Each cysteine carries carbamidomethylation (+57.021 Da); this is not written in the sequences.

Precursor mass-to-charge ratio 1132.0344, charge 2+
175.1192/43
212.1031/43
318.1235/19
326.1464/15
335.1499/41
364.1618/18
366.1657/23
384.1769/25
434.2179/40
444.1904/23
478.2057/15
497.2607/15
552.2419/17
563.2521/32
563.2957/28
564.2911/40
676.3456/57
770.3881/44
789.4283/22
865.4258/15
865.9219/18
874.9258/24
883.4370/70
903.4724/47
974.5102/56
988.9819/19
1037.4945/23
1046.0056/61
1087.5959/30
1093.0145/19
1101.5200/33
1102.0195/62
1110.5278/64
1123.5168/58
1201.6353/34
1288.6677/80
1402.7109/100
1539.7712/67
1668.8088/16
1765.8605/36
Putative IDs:
* [Carbamyl]-EGGPNPEHNSNLANILEVCR (confidence 0.99)
Calculated mass: 2262.0447 Da | Bond coverage: 16 of 19 | Neutral mass: 2262.054 Da | Residues whose order the peaks leave open: P4-N5, L16-E17
Identified fragments: y12 (1402.7109), y11 (1288.6677), y15 2+ (883.4370), y13 (1539.7712), y19 2+ (1046.0056), parent-NH3 2+ (1123.5168), y5 (676.3456), y8 (974.5102), y7 (903.4724), y13 2+ (770.3881), y1 (175.1192), internal-PN (212.1031), y2 (335.1499), y3 (434.2179), y15 (1765.8605), y10 (1201.6353), y9 (1087.5959), y15-NH3 2+ (874.9258), y19-NH3 2+ (1037.4945), y6 (789.4283), y2-NH3 (318.1235), y17 2+ (988.9819), internal-PEH (364.1618), y14 (1668.8088), internal-GGPN (326.1464), internal-NPEH (478.2057)

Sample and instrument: The sample was prepared from Homo sapiens. Sample conditions: clinical group: histologically normal; time: adult; material: CD4+ T cells; extract: basic reversed-phase peptide fractionation; method: basic reversed-phase fractionation, LTQ Orbitrap Elite; fraction: 06. The peptides result from digestion with trypsin. Fragmented using HCD.